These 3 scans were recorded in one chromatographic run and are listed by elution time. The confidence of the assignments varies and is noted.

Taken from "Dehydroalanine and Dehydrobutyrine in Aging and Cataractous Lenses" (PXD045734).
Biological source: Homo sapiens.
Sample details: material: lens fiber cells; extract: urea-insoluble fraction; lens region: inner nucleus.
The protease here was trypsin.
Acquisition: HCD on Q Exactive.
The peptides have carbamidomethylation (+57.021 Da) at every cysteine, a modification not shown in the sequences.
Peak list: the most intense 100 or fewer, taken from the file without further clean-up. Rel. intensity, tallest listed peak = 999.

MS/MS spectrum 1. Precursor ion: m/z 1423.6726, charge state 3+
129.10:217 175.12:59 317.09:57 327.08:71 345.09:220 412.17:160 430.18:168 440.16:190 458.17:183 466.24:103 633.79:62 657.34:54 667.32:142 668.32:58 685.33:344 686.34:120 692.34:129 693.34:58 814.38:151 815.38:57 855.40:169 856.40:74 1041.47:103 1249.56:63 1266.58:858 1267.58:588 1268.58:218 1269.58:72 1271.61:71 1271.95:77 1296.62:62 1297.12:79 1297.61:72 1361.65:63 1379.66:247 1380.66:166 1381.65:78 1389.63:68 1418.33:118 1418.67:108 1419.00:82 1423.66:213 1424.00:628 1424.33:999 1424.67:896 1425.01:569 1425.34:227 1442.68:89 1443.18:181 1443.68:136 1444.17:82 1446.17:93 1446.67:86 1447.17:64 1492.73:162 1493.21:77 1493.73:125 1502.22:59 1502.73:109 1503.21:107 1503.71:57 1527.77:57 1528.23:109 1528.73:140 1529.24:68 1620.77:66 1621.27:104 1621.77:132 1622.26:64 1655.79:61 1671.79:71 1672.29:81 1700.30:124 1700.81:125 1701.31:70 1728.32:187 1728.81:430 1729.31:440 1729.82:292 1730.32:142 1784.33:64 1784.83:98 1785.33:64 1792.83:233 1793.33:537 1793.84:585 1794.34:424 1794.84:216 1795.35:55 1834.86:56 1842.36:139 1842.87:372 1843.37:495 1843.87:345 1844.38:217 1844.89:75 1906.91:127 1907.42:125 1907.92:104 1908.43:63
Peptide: CN[Ammonia-loss]SIKVEGGTWAVYERPNFAGYMYILPQGEYPEYQR
Confidence: leaning
Ion assignments: y10 (1266.58) | y10 M+1 (1267.58) | y30(2+) M+2 (1793.84) | y30(2+) M+1 (1793.33) | y31(2+) M+2 (1843.37) | y29(2+) M+2 (1729.31) | y29(2+) M+1 (1728.81) | y30(2+) M+3 (1794.34) | y31(2+) M+1 (1842.87) | y31(2+) M+3 (1843.87) | b6 (685.33) | y29(2+) M+3 (1729.82) | y11 (1379.66) | y30(2+) (1792.83) | b3 (345.09) | y10 M+2 (1268.58) | b4-H2O (440.16) | y29(2+) (1728.32) | b4 (458.17) | y23(2+) M+1 (1443.18) | y6 (855.40) | a4 (430.18) | y11 M+1 (1380.66) | b7 (814.38) | b6-H2O (667.32) | y31(2+) (1842.36) | y23(2+) M+2 (1443.68) | y26(2+) M+2 (1621.77) | y5 (692.34) | b6 M+1 (686.34) | b26(2+) M+1 (1502.73) | y26(2+) M+1 (1621.27) | y8 (1041.47) | y3 (466.24) | y30-NH3(2+) M+1 (1784.83) | y23(2+) (1442.68) | y23(2+) M+3 (1444.17) | y21(2+) M+1 (1297.12) | y11 M+2 (1381.65) | b26-H2O(2+) (1493.21) | y6 M+1 (856.40) | y10 M+3 (1269.58) | b3-H2O (327.08) | y26(2+) (1620.77) | y26(2+) M+3 (1622.26) | y30-NH3(2+) M+2 (1785.33) | y30-NH3(2+) (1784.33) | y11-H2O (1361.65) | y10-NH3 (1249.56) | y10(2+) (633.79) | y21(2+) (1296.62) | b26(2+) (1502.22) | y1 (175.12) | y5 M+1 (693.34) | b6-H2O M+1 (668.32) | b7 M+1 (815.38) | a3 (317.09) | a6 (657.34)

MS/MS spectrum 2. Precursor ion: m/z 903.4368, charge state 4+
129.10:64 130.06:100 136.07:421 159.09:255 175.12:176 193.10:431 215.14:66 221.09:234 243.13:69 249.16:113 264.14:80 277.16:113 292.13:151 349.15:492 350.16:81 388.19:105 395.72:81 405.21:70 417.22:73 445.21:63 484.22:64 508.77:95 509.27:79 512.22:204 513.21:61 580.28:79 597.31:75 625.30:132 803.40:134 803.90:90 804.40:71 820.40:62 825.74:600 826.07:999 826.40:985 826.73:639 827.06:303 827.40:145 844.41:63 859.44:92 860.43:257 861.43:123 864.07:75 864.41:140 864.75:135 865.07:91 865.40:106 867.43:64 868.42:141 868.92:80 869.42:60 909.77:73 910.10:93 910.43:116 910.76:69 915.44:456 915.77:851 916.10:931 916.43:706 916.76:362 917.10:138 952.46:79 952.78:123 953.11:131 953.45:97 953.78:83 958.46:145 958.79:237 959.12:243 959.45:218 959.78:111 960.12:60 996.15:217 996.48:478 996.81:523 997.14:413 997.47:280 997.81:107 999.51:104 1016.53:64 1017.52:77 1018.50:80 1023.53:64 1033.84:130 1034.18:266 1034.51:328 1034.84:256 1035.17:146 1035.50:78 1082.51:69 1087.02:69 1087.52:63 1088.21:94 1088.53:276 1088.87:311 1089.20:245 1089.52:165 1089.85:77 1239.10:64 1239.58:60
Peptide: GYQYLLEPGDFRHWNEWGAFQPQ[Deamidated]MQSLRR
Confidence: leaning
Also possible: GYQYLLEPGDFRHWNEWGAFQPQMQ[Deamidated]SLRR (doubtful)
Ion assignments for the leading candidate: y19(3+) M+1 (826.07) | y19(3+) M+2 (826.40) | y22(3+) M+2 (916.10) | y22(3+) M+1 (915.77) | y22(3+) M+3 (916.43) | y19(3+) M+3 (826.73) | y19(3+) (825.74) | y24(3+) M+2 (996.81) | b3 (349.15) | y24(3+) M+1 (996.48) | y22(3+) (915.44) | a2 (193.10) | imm(Y) (136.07) | y24(3+) M+3 (997.14) | y25(3+) M+2 (1034.51) | y25(3+) M+1 (1034.18) | y25(3+) M+3 (1034.84) | imm(W) (159.09) | y23(3+) M+2 (959.12) | y23(3+) M+1 (958.79) | b2 (221.09) | y23(3+) M+3 (959.45) | y24(3+) (996.15) | b4 (512.22) | y1 (175.12) | internal YQ (292.13) | y23(3+) (958.46) | y20(3+) M+1 (864.41) | y20(3+) M+2 (864.75) | b5 (625.30) | y25(3+) (1033.84) | internal YL (277.16) | internal YL-CO (249.16) | y8-NH3 (999.51) | y8(2+) (508.77) | y6(2+) (395.72) | b3 M+1 (350.16) | internal YQ-CO (264.14) | y8(2+) M+1 (509.27) | a5 (597.31) | y20(3+) (864.07) | internal QYL (405.21) | internal LE (243.13) | internal LE-CO (215.14) | y8 (1016.53) | a4 (484.22) | b7 (867.43) | b4 M+1 (513.21)

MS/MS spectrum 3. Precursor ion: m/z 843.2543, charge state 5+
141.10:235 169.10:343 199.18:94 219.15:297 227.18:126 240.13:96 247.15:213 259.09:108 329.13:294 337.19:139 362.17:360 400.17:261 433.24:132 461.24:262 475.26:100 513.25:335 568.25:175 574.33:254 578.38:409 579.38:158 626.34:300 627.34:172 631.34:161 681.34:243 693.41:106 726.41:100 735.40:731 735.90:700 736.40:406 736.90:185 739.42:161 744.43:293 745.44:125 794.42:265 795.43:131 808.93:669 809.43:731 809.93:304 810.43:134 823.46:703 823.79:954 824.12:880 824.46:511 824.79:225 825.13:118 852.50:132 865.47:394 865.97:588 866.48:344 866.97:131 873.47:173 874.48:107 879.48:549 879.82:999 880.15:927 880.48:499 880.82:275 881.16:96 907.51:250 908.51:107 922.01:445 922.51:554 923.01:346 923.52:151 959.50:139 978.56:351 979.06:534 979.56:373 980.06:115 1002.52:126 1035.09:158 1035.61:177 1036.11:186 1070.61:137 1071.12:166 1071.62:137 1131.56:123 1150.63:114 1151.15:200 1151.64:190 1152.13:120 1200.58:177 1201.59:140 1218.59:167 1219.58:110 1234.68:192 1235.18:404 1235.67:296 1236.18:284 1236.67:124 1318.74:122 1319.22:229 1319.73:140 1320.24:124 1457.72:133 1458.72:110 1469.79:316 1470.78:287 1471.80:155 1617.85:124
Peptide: FVDVLGLEEESLGSVPAPACALLLLFPLTAQHEN[Deamidated]FRKK picked at isotope +2
Confidence: fairly confident
Modifications: deamidation on N34
Ion assignments: y23(3+) M+1 (879.82) | y21(3+) M+1 (823.79) | y23(3+) M+2 (880.15) | y21(3+) M+2 (824.12) | y13(2+) M+1 (809.43) | y12(2+) (735.40) | y21(3+) (823.46) | y12(2+) M+1 (735.90) | y13(2+) (808.93) | y14(2+) M+1 (865.97) | y15(2+) M+1 (922.51) | y23(3+) (879.48) | y16(2+) M+1 (979.06) | y21(3+) M+3 (824.46) | y23(3+) M+3 (880.48) | y15(2+) (922.01) | y4 (578.38) | y12(2+) M+2 (736.40) | y21(2+) M+1 (1235.18) | y14(2+) (865.47) | y16(2+) M+2 (979.56) | b3 (362.17) | y16(2+) (978.56) | y15(2+) M+2 (923.01) | y14(2+) M+2 (866.48) | internal PA (169.10) | internal PACAL (513.25) | y12 (1469.79) | y13(2+) M+2 (809.93) | internal PACALL (626.34) | a2 (219.15) | y21(2+) M+2 (1235.67) | internal PAC (329.13) | b7 (744.43) | y12 M+1 (1470.78) | y21(2+) M+3 (1236.18) | b4 (461.24) | internal APAC (400.17) | b5 (574.33) | internal PA-CO (141.10) | b2 (247.15) | y21(2+) (1234.68) | y12(2+) M+3 (736.90) | b11-H2O (1200.58) | internal PAPACA (568.25) | b8 (873.47) | internal PACALL M+1 (627.34) | b11 (1218.59) | y18(2+) M+1 (1071.12) | b6 (631.34) | y4 M+1 (579.38) | y17(2+) (1035.09) | y15(2+) M+3 (923.52) | b11-H2O M+1 (1201.59) | internal PAPA (337.19) | y7 (959.50) | y18(2+) (1070.61) | y18(2+) M+2 (1071.62) | y13(2+) M+3 (810.43) | b14-H2O (1457.72) | a4 (433.24) | y14(2+) M+3 (866.97) | internal LL (227.18) | b9 (1002.52) | b7 M+1 (745.44) | b10 (1131.56) | y16(2+) M+3 (980.06) | y19(2+) (1150.63) | b14-H2O M+1 (1458.72) | internal EE (259.09) | b8 M+1 (874.48) | y5 (693.41) | internal APA (240.13) | internal LL-CO (199.18)